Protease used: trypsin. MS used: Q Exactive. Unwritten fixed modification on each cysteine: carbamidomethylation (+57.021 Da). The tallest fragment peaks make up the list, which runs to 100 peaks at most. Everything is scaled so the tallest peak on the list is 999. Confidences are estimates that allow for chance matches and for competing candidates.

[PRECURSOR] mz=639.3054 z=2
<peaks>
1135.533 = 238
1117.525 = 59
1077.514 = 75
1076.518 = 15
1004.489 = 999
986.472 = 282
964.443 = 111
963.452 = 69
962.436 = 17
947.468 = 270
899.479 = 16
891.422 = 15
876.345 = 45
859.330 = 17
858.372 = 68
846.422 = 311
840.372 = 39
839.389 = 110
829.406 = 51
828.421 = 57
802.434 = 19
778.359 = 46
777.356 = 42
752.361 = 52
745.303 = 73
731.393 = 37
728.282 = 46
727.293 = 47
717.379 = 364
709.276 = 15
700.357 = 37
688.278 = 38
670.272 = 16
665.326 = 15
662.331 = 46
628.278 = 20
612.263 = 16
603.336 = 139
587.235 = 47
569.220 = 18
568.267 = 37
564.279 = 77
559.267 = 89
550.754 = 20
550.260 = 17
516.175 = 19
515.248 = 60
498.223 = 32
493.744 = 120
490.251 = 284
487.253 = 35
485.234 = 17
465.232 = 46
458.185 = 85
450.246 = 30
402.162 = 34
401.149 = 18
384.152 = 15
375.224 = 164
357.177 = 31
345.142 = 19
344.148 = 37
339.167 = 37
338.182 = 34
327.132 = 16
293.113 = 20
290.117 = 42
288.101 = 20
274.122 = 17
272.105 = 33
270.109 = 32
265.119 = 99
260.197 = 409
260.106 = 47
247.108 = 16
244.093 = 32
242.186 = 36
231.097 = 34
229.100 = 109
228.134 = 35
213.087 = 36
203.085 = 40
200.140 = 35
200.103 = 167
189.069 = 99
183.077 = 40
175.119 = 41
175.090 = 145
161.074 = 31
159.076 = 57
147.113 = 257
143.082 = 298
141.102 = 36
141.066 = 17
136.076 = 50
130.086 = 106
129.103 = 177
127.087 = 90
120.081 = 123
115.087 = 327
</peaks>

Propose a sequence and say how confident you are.
AAMGTENIDDIK, probability 99%

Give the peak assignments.
1004.489 y9, 260.197 y2, 717.379 y6, 115.087 a2, 846.422 y7, 143.082 b2, 490.251 y4, 986.472 y9-18, 947.468 y8, 147.113 y1, 1135.533 y10, 129.103 y1-18, 375.224 y3, 175.090 int(AM-28), 603.336 y5, 493.744 y9-18^2, 130.086 y1-17, 189.069 int(MG), 559.267 y10-18^2, 458.185 int(NIDD), 1117.525 y10-18, 159.076 int(GT), 260.106 int(AMG), 465.232 y8-18^2, 290.117 int(MGT), 203.085 int(AM), 344.148 int(IDD), 339.167 int(ENI-18), 700.357 y6-17, 568.267 y10^2, 213.087 int(TE-18), 242.186 y2-18, 200.140 int(NI-28), 228.134 int(NI), 231.097 int(TE), 402.162 int(GTEN), 272.105 int(MGT-18), 244.093 int(EN), 357.177 int(ENI), 161.074 int(MG-28), 345.142 int(TEN), 274.122 b3, 141.066 int(GT-18), 327.132 int(TEN-18)

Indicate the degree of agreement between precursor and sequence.
Calculated m/z: 639.3057; error: -0.5 ppm.

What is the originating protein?
Heat shock 70 kDa protein, mitochondrial (LOC101267273, A0A3Q7ERM5), residues 623 to 634.

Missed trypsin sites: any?
None were missed.

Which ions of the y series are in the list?
y1, y2, y3, y4, y5, y6, y7, y8, y9 and y10.